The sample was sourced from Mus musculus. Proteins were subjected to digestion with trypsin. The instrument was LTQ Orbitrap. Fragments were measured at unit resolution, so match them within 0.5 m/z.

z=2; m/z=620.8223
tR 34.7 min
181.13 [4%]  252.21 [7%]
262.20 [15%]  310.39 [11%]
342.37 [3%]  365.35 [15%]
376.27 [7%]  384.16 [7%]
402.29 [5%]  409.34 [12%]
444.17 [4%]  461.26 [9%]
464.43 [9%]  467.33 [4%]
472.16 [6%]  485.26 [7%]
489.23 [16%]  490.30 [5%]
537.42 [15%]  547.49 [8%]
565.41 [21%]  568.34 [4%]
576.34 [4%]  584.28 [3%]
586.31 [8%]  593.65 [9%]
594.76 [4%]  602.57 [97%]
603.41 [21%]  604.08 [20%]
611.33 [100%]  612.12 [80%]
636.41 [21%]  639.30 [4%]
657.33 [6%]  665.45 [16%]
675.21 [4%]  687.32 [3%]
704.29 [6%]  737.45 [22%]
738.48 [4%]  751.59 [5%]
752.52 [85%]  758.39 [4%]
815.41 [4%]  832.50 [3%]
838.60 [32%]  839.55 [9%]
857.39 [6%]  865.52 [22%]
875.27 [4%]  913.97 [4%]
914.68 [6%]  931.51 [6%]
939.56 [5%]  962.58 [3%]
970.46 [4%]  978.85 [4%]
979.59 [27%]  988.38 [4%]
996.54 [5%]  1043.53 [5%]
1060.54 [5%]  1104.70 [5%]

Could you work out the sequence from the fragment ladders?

Given a precursor m/z of 620.8223 and a charge of 2+, the neutral mass equals 1239.630 Da.

In the y series, reading runs from the C-terminus and begins at water plus a proton (19.018):
y? 181.13: +162.11 = a gap of unknown composition
y? 310.39: +129.26 = E
y? 409.34: +98.95 = V
y? 537.42: +128.08 = K/Q
y? 665.45: +128.03 = K/Q
y? 752.52: +87.07 = S
y? 865.52: +113.00 = L/I
y? 979.59: +114.07 = N
Whole peptide (MH+) minus the last y ion: 261.05 = a gap consistent with C(+57.02) + T, or F + N, or M(+15.99) + N

Starting from a proton (1.007), the b series reads from the N-terminus:
b2 262.20: +261.19 = a gap consistent with C(+57.02) + T, or F + N, or M(+15.99) + N
b3 376.27: +114.07 = N
b4 489.23: +112.96 = L/I
b5 576.34: +87.11 = S
b6 704.29: +127.95 = K/Q
b7 832.50: +128.21 = K/Q
b8 931.51: +99.01 = V
b9 1060.54: +129.03 = E
Gap from the last b ion to MH+ - H2O: 162.09 = a gap of unknown composition

These steps get as far as [261.19]NLS(K/Q)(K/Q)VE[162.11], leaving the gaps open. L is written for L/I.

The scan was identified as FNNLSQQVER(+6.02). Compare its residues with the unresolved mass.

FN weighs 261.111, for the gap of 261.19.
R(+6.02) weighs 162.121, for the gap of 162.11.
Peptide mass: 1239.630 Da (calculated).

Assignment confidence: 0.99
Fragment ions: 181.13: y1, 262.20: b2, 310.39: y2, 376.27: b3, 409.34: y3, 461.26: a4, 489.23: b4, 537.42: y4, 547.49: y9++, 576.34: b5, 611.33: prec-H2O++, 665.45: y5, 687.32: b6-NH3, 704.29: b6, 752.52: y6, 815.41: b7-NH3, 832.50: b7, 865.52: y7, 931.51: b8, 962.58: y8-NH3, 979.59: y8, 1043.53: b9-NH3, 1060.54: b9